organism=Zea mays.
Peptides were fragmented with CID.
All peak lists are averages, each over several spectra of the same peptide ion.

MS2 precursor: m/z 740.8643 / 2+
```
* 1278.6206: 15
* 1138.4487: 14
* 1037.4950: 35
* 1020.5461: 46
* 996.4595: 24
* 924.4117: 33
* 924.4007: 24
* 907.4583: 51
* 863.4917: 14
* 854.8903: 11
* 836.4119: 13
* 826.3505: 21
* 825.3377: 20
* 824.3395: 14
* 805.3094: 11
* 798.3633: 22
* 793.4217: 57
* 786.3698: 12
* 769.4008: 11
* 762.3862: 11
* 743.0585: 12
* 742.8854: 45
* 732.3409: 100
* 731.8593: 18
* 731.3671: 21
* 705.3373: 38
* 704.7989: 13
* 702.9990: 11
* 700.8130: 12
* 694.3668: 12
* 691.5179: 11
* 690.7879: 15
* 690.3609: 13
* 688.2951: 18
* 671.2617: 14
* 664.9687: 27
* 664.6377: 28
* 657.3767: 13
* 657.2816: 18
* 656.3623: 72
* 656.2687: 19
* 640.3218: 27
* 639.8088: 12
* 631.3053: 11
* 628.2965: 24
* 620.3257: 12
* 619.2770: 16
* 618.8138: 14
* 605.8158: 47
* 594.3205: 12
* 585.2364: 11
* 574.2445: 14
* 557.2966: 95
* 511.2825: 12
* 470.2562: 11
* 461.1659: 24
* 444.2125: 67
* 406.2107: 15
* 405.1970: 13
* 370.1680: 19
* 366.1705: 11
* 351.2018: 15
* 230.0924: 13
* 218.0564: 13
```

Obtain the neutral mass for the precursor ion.
From (m/z − 1.00728) × 2 we get 1479.714 Da.

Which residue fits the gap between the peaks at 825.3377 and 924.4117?
Gap of 99.0740 observed, consistent with residue mass 99.0684 for valine (V).

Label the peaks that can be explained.
444.21 [y4], 557.30 [y5 +I], 656.36 [y6 +V], 793.42 [y7 +H], 907.46 [y8 +N], 1020.55 [y9 +L], 1278.62 [y11 +EE], 639.81 [y11²⁺], 705.34 [y12²⁺ +M], 461.17 [b4], 574.24 [b5 +L], 688.30 [b6 +N], 825.34 [b7 +H], 924.41 [b8 +V], 1037.50 [b9 +I], 370.17 [y3-NH3], 631.31 [y11-NH3²⁺], 671.26 [b6-NH3], 731.86 [prec-H2O²⁺], 732.34 [prec-NH3²⁺], 657.38 [y6 13C], 826.35 [b7 13C]

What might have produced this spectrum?
AMEELNHVIGPDR - firm, 99%